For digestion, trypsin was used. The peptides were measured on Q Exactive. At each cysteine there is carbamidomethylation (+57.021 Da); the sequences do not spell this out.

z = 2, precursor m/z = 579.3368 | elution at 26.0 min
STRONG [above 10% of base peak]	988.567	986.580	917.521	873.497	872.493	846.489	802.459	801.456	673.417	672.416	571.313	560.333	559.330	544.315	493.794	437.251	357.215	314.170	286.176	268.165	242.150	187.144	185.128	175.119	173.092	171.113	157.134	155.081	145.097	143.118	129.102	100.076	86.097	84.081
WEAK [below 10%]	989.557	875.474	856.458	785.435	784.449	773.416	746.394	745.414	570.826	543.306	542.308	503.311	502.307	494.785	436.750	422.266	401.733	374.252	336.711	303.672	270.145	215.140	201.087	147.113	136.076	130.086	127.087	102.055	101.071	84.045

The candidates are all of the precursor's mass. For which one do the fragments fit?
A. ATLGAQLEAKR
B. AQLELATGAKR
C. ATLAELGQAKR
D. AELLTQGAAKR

Answer C: ATLAELGQAKR. b and y ions matched to peaks: 6 for A, 2 for B, 12 for C and 5 for D.

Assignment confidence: 99%
Peak labels: 175.12 is y1+ | 374.25 is y3+ | 502.31 is y4+ | 559.33 is y5+ | 672.42 is y6+ | 336.71 is y6++ | 801.46 is y7+ | 872.49 is y8+ | 436.75 is y8++ | 173.09 is b2+ | 286.18 is b3+ | 357.22 is b4+ | 542.31 is y5-NH3+ | 155.08 is b2-H2O+ | 268.17 is b3-H2O+ | 145.10 is a2+ | 570.83 is prec-NH3++ | 314.17 is int(LAE) | 84.05 is immonium E-H2O | 84.08 is immonium K-NH3 | 86.10 is immonium L/I | 101.07 is immonium Q | 102.06 is immonium E